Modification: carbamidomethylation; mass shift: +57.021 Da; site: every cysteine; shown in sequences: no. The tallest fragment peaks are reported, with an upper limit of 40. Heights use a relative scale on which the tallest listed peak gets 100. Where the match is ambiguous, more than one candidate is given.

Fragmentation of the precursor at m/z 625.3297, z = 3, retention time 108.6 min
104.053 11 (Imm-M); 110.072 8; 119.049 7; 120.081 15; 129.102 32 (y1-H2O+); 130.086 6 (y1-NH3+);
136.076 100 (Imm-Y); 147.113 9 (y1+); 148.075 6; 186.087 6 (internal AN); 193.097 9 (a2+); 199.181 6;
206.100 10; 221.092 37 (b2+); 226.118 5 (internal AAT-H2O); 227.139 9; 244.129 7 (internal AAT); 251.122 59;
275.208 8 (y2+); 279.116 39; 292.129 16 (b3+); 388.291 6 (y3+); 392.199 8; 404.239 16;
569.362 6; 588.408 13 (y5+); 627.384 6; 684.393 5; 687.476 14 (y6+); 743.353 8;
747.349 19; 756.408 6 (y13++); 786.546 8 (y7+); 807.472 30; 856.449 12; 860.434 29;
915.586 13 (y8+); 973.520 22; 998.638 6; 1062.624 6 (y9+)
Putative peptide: YGAATANYM[Oxidation]EVVSLLKK
Posterior probability: 99%
Other possibilities: nothing close
Theoretical neutral mass: 1872.9655 Da | Backbone bonds with an ion: 11 of 16 | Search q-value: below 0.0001 | Protein match: Glycerol-3-phosphate dehydrogenase, mitochondrial (Gpd2, Q64521) | Residues: 239-255 | Organism: Mus musculus | Measured neutral mass: 1872.967 Da | Order not fixed by the main ion series: Y1-G2, T5-Y8, S13-L14

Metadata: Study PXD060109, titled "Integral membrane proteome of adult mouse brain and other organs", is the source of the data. The sample was taken from Mus musculus. Sample details: genotype: wild type; material: skeletal muscle; extract: integral membrane fraction (carbonate-extracted); time: adult. Enzymatic digestion was performed using trypsin.